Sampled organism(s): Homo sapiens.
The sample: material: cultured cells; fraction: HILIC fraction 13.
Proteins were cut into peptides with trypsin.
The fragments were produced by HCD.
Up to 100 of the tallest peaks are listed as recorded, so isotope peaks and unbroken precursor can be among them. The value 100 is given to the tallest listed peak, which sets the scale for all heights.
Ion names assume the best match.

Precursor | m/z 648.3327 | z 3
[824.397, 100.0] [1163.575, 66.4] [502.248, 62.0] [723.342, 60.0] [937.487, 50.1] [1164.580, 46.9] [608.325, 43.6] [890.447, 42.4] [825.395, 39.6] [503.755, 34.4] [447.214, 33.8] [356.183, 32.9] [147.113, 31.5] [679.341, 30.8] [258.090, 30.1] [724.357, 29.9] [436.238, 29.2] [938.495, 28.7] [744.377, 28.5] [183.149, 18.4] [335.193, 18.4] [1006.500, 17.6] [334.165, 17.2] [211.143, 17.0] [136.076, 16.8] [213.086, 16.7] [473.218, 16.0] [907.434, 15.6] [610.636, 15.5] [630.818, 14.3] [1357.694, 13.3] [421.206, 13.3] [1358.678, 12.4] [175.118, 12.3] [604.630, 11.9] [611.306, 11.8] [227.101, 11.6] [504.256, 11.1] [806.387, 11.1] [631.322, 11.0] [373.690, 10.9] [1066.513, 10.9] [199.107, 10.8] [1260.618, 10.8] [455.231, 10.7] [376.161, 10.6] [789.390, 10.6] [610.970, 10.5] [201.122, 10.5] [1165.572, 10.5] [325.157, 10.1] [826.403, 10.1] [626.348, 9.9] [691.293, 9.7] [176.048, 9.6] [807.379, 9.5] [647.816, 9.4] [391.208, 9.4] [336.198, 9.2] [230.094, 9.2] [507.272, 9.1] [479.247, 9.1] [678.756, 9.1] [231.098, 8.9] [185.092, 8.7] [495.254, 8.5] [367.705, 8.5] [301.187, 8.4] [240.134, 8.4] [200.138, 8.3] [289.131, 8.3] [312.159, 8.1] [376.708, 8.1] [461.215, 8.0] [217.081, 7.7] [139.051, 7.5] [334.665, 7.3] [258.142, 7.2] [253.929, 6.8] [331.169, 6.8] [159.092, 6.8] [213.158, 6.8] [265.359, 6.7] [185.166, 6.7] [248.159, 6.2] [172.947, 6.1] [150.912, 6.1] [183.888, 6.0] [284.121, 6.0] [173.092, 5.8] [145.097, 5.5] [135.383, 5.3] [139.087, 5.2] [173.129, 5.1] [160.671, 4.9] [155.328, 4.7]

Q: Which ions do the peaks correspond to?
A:
147.11  y1
248.16  y2
335.19  y3
436.24  y4
507.27  y5
608.33  y6
723.34  y7
824.40  y8
937.49  y9
1066.51  y10
1163.58  y11
1260.62  y12
630.82  y12++
1357.69  y13
679.34  y13++
610.64  y17+++
211.14  b2
1006.50  b9
503.76  b9++
159.09  y3-H2O++
806.39  y8-H2O
807.38  y8-NH3
183.15  a2
145.10  int. TA-CO
173.09  int. TA
185.09  int. SP
199.11  int. PE-CO
217.08  int. TD
227.10  int. PE
230.09  int. PC[Carbamidomethyl]-CO
258.09  int. PC[Carbamidomethyl]
289.13  int. C[Carbamidomethyl]K
376.16  int. C[Carbamidomethyl]KS
421.21  int. PPPE
473.22  int. PC[Carbamidomethyl]KS
336.20  y3 isotope
504.26  b9++ isotope
610.97  y17+++ isotope
611.31  y17+++ 2nd isotope
631.32  y12++ isotope
825.40  y8 isotope
826.40  y8 2nd isotope
938.50  y9 isotope
1164.58  y11 isotope

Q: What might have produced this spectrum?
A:
* IPC[Carbamidomethyl]KSPPPELTDTATSTK (prob. 99%)